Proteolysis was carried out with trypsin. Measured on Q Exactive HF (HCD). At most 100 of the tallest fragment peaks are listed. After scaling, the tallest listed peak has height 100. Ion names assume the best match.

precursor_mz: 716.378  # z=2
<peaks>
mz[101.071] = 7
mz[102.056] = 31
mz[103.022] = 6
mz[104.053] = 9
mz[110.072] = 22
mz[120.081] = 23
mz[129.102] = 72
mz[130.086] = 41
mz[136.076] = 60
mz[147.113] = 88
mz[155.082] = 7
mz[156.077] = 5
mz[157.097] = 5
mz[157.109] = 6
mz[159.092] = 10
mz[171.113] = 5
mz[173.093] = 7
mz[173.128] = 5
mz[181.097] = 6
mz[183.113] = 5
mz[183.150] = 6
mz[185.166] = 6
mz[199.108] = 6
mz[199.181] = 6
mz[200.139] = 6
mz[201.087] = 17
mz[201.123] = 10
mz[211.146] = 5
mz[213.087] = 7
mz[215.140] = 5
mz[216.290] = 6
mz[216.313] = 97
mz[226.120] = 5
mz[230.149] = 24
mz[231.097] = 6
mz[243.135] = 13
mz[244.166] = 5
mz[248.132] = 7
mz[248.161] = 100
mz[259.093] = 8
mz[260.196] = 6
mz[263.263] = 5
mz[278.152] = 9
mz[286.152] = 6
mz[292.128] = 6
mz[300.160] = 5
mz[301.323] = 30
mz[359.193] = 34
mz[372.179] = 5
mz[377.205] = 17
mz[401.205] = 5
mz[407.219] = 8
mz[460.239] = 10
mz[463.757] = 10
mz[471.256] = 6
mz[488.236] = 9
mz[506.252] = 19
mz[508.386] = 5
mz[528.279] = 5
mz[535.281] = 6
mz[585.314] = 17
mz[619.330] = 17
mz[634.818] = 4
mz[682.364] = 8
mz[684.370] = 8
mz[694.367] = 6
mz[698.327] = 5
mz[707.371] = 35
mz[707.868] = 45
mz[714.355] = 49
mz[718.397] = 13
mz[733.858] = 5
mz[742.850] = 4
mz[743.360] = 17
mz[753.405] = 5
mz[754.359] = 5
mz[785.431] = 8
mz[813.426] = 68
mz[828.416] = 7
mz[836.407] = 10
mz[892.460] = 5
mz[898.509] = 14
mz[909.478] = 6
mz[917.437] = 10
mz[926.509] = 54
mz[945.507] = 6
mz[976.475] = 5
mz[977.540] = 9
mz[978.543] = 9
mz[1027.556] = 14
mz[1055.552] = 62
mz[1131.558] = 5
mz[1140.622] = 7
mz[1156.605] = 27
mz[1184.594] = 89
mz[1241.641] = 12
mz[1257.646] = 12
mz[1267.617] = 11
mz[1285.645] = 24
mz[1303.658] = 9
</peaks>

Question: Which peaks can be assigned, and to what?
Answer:
147.113: y1+ +K
248.161: y2+ +T
377.205: y3+ +E
506.252: y4+ +E
619.330: y5+ +L
718.397: y6+ +V
286.152: b2+ +RE
585.314: b4+ +WL
714.355: b5+ +E
813.426: b6+ +V
407.219: b6++
926.509: b7+ +L
463.757: b7++
1055.552: b8+ +E
528.279: b8++
1184.594: b9+ +E
1285.645: b10+ +T
129.102: y1-H2O+
130.086: y1-NH3+
230.149: y2-H2O+
359.193: y3-H2O+
488.236: y4-H2O+
1257.646: y10-H2O+
909.478: b7-NH3+
634.818: b10-NH3++
785.431: a6+
898.509: a7+
1027.556: a8+
1156.605: a9+
707.371: parent-H2O++
707.868: parent-NH3++
213.087: internal ET-H2O
215.140: internal LE-CO
231.097: internal ET
243.135: internal LE
259.093: internal EE
372.179: internal LEE
102.056: E immonium
159.092: W immonium

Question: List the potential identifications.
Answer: REWLEVLEETK, probability 0.99

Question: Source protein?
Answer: Exocyst complex component 8 (Exoc8, Q6PGF7), residues 262 to 272.